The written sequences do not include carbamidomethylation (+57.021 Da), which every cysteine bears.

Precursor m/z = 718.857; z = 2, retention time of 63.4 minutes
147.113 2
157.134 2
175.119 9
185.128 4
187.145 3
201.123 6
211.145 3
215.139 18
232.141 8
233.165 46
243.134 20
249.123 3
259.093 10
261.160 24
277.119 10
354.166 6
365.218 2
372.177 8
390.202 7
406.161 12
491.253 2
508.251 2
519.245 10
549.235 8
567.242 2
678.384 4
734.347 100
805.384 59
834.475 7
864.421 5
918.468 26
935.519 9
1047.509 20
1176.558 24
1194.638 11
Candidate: LFEELAPQ(+0.98)FEGR [0.98]
Modified residues: deamidation on Q8; Molecular formula: C66H97N15O21; Bonds covered: 8 of 11; Stretches of unproven order: L1-F2, P7-Q8, F9-E10
Fragment matches:
| m/z | ion |
|---|---|
| 175.119 | y1+ |
| 232.141 | y2+ |
| 508.251 | y4+ |
| 734.347 | y6+ |
| 805.384 | y7+ |
| 918.468 | y8+ |
| 1047.509 | y9+ |
| 1176.558 | y10+ |
| 261.160 | b2+ |
| 390.202 | b3+ |
| 519.245 | b4+ |
| 233.165 | a2+ |
| 491.253 | a4+ |
| 157.134 | internal LA-CO |
| 185.128 | internal LA |
| 215.139 | internal EL-CO |
| 243.134 | internal EL |
| 249.123 | internal FE-CO |
| 259.093 | internal EE |
| 277.119 | internal FE |
| 354.166 | internal EEL-H2O |
| 372.177 | internal EEL |
| 406.161 | internal FEE |

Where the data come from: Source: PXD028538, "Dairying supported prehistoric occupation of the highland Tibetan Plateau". Digestion of the proteins employed trypsin. These spectra were measured on Q Exactive.